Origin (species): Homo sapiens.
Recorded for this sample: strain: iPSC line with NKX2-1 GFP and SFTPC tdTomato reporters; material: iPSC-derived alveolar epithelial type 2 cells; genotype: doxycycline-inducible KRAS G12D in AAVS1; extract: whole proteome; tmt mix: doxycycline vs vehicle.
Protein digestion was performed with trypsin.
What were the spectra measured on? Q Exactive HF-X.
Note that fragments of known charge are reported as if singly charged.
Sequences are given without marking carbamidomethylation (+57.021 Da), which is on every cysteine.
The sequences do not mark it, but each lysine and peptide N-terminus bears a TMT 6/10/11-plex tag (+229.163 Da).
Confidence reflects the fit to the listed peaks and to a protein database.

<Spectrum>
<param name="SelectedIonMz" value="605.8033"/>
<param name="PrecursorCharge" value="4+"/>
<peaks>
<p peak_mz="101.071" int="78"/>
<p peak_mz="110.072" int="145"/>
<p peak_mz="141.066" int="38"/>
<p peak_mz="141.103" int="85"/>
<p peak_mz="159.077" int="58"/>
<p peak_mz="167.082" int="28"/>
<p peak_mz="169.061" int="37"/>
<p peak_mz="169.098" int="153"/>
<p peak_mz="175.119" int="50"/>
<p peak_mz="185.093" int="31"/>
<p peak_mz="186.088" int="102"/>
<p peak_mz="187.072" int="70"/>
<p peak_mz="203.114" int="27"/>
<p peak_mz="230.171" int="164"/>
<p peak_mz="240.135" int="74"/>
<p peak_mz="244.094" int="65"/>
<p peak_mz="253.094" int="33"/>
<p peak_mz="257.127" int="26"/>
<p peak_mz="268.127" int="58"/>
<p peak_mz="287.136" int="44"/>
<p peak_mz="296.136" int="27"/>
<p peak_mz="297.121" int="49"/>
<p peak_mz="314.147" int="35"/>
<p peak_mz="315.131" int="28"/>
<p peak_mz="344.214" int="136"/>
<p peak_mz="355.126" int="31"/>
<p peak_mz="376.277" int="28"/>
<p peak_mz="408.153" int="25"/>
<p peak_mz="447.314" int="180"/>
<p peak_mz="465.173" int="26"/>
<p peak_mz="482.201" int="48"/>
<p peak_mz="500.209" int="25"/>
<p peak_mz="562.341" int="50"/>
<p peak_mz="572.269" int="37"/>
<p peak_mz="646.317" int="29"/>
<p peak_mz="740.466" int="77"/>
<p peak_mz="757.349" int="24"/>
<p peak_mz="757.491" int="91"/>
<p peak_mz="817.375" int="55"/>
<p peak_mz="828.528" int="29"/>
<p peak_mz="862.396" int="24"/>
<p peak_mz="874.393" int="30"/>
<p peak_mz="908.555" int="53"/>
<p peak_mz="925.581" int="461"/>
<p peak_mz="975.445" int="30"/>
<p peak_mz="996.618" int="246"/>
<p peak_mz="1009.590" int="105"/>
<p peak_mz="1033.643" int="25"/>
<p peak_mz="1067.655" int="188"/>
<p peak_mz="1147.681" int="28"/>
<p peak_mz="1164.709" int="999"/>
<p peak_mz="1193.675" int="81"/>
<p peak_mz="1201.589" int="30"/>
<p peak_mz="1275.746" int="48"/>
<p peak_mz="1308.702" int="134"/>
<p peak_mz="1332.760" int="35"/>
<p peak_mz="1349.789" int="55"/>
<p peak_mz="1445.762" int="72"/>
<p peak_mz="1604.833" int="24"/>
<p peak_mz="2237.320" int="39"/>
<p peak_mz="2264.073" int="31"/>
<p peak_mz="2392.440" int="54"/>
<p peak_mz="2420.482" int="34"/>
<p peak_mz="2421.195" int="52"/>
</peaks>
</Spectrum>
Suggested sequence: NPCTDGTHDCNKN(deam)AK
Confidence: confident, 98%
Modifications: deamidation on N13
Formula: C90[13C]12H165N26[15N]3O34S2
Error: +0.5 ppm
Explained intensity: 21%
Backbone bonds with an ion: 10 of 14
Protein match: Thrombospondin-1 (THBS1, P07996)
Location: 648-662
Protein's organism: Homo sapiens
Residues the ladder does not order: P2-D5, N11-K12
Assignments:
110.072 → immonium H
230.171 → whole tag
344.214 → b(1)
376.277 → y(1)
447.314 → y(2)
562.341 → y(3)
817.375 → b(5)
874.393 → b(6)
975.445 → b(7)
1033.643 → y(5)
1193.675 → y(6)
1308.702 → y(7)
1445.762 → y(8)